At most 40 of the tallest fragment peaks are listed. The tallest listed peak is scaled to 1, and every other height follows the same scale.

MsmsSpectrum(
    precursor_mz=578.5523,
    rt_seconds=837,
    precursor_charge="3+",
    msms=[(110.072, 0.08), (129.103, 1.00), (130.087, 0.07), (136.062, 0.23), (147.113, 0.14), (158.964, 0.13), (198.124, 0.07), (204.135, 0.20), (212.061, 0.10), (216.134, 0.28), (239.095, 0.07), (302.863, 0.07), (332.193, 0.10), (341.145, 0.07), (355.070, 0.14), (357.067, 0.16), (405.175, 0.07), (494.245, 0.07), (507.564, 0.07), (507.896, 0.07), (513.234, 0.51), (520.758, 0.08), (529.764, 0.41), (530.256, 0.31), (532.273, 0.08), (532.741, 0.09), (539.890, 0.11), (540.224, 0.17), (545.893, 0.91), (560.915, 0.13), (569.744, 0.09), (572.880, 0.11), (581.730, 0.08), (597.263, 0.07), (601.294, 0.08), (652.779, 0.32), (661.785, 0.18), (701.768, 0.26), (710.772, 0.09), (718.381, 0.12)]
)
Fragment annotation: y1-H2O at 129.103, prec-H3PO4³⁺ at 545.893, b2 at 216.134, y2 at 204.135, y1 at 147.113, prec-NH3³⁺ at 572.880, y3 at 332.193, y12-H3PO4²⁺ at 710.772, y5 at 532.273, y10-H3PO4²⁺ at 581.730, imm(H) at 110.072, y6-H3PO4 at 601.294, b2-H2O at 198.124, y1-NH3 at 130.087, b7-H3PO4²⁺ at 405.175
Peptide: SKEES[+79.9663]HEQS[+79.9663]AEQGK
Estimated probability: 99%
Mods: phosphorylation on S5 and phosphorylation on S9 | Share of listed intensity explained: 45% | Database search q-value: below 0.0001 | Source protein: SPARC-like protein 1 (SPARCL1, Q14515) | Residues: 76-89 | Taxon: Homo sapiens

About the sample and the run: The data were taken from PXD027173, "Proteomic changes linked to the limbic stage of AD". The analysed material came from Homo sapiens. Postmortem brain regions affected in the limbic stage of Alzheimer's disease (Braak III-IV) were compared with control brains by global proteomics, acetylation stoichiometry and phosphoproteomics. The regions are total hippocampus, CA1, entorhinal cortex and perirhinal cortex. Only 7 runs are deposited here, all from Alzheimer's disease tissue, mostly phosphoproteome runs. Cryostat sections lysed in SDS/DTT, alkylated, ethanol precipitated; lysines chemically acetylated with NAS-d3 for global/acetylome, or Fe(III)-IMAC phosphopeptide enrichment; tryptic digestion; nanoLC C18 on Q Exactive HF-X, top20 or top15 DDA. Recorded for this sample: material: brain tissue, entorhinal cortex; clinical group: Alzheimer's disease (Braak stage III-IV); extract: Fe(III)-IMAC phosphopeptide enrichment. Proteins were cut into peptides with trypsin. Fragmentation | HCD.